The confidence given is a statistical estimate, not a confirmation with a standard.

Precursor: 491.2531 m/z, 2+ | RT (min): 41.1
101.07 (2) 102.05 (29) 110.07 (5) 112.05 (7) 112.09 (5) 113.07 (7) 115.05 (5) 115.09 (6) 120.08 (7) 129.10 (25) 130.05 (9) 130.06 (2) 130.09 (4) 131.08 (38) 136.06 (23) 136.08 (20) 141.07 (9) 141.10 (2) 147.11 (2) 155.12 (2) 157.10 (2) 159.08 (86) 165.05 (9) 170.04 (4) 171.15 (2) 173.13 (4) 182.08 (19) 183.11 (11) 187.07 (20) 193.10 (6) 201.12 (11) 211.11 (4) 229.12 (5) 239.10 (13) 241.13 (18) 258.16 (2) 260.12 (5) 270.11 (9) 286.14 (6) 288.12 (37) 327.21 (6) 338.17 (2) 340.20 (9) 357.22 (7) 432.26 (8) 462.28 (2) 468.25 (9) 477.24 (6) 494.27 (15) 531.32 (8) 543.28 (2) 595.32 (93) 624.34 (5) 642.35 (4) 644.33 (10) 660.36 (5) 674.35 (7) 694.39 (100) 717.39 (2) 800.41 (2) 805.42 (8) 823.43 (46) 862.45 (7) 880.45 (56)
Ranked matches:
  TGEVTRVGY (confidence 0.99)
Theoretical neutral mass: 980.4927 Da
Error: -1.1 ppm
Cleavages seen: 8 of 8
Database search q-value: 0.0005
Taxon: Bacillus subtilis
Neutral mass: 980.492 Da
Fragment ions: {"imm E": 102.05, "imm R-NH3": 112.09, "internal VG-CO": 129.10, "a2": 131.08, "imm Y": 136.08, "b2-H2O": 141.07, "internal VG": 157.10, "b2": 159.08, "internal VT-CO": 173.13, "y1": 182.08, "internal VT-H2O": 183.11, "internal GE": 187.07, "internal VT": 201.12, "internal EV-H2O": 211.11, "internal EV": 229.12, "y2": 239.10, "internal TR": 258.16, "a3": 260.12, "b3-H2O": 270.11, "internal GEV": 286.14, "b3": 288.12, "y3": 338.17, "internal VTR": 357.22, "y4-NH3": 477.24, "y4": 494.27, "y5": 595.32, "b6": 644.33, "y6": 694.39, "y7-H2O": 805.42, "y7": 823.43, "y8": 880.45}

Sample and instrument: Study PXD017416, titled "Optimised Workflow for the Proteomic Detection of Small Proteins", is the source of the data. Species of origin: Bacillus subtilis subsp. subtilis str. 168. The sample: strain: 168 trp+; material: cells (intracellular proteins); extract: Lys-C digest; method: Q Exactive, HCD. For these spectra the fragmentation method was HCD.